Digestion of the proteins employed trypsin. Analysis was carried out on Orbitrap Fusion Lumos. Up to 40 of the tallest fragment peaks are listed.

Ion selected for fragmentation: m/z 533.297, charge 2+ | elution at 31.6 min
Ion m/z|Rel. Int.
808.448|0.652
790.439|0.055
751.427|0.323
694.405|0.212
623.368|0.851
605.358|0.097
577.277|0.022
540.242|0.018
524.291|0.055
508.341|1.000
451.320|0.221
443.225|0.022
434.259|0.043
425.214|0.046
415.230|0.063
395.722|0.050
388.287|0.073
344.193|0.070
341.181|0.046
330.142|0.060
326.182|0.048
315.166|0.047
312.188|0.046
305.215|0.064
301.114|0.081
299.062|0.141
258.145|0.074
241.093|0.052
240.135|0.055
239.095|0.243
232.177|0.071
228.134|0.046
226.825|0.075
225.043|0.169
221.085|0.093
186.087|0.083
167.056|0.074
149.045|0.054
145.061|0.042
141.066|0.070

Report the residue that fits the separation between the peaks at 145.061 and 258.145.
For a gap of 113.084, the match is leucine or isoleucine (L/I), with residue mass 113.084.

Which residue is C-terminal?
K, lysine.

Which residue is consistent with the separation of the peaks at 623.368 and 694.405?
The interval measures 71.037 and matches alanine (A), residue mass 71.037.

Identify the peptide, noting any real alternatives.
SGIGGADGK(tmtpro)
Probability: 99%
Not ruled out: nothing close

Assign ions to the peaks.
  145.06 b2
  186.09 internal GGA
  228.13 internal GIG
  240.14 b3-H2O
  258.15 b3
  301.11 internal GGAD
  305.22 whole tag
  315.17 b4
  395.72 y6-H2O(2+)
  415.23 a6
  425.21 b6-H2O
  443.23 b6
  451.32 y1
  508.34 y2
  524.29 p-H2O(2+)
  540.24 b7-H2O
  605.36 y3-H2O
  623.37 y3
  694.41 y4
  751.43 y5
  790.44 y6-H2O
  808.45 y6

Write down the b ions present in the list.
b2, b3, b4 and b6.

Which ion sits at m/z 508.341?
The peak at m/z 508.341 is y2: the last 2 residues (GK), charge 1+.

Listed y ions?
y1, y2, y3, y4, y5 and y6.

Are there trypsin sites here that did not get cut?
None present.